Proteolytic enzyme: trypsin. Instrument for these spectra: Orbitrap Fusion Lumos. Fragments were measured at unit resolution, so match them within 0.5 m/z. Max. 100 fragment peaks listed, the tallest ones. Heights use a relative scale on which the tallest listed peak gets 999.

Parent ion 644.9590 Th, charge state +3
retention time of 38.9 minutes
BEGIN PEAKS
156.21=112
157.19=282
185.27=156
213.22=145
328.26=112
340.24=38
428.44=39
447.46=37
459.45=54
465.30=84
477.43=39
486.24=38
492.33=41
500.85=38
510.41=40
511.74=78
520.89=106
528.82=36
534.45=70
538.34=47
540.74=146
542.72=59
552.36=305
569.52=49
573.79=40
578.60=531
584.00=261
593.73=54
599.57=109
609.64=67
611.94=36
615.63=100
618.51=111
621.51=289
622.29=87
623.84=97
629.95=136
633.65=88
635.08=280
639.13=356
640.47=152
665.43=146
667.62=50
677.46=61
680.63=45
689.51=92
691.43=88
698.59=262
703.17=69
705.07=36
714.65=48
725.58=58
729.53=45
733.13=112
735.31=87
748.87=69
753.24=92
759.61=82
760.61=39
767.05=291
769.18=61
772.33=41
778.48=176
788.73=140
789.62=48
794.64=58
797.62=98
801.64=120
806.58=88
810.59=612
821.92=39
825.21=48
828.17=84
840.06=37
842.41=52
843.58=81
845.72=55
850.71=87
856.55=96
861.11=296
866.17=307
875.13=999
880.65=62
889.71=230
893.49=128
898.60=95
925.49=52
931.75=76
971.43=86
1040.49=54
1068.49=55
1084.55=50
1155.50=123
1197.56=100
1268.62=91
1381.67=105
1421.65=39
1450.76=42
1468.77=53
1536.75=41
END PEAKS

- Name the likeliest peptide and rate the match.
  ALESHC[+57.0215]RADDLISHDGH
How sure: very high, 99%

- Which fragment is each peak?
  {"y_1": 156.21, "a_2": 157.19, "b_2": 185.27, "y_2": 213.22, "y_3": 328.26, "y_8 2+": 447.46, "y_4": 465.30, "a_5": 510.41, "b_9 2+": 520.89, "b_5": 538.34, "y_5": 552.36, "b_10 2+": 578.60, "y_15 3+": 584.00, "y_11 2+": 618.51, "y_16 3+": 621.51, "b_11 2+": 635.08, "prec-H2O 3+": 639.13, "y_6": 665.43, "y_12-H2O 2+": 689.51, "b_12 2+": 691.43, "y_12 2+": 698.59, "b_13 2+": 735.31, "y_13 2+": 767.05, "y_7": 778.48, "y_14-H2O 2+": 801.64, "y_14 2+": 810.59, "b_15 2+": 861.11, "y_15-H2O 2+": 866.17, "y_15 2+": 875.13, "b_16-H2O 2+": 880.65, "b_16 2+": 889.71, "y_8": 893.49, "b_8": 925.49, "y_16 2+": 931.75, "b_9": 1040.49, "b_10": 1155.50, "b_11": 1268.62, "b_12": 1381.67, "b_13-H2O": 1450.76, "b_13": 1468.77}

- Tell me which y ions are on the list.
  y1, y2, y3, y4, y5, y6, y7, y8, y11, y12, y13, y14, y15 and y16.

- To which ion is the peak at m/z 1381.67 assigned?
  The ion b_12 accounts for m/z 1381.67: the first 12 residues (ALESHCRADDLI), charge 1+.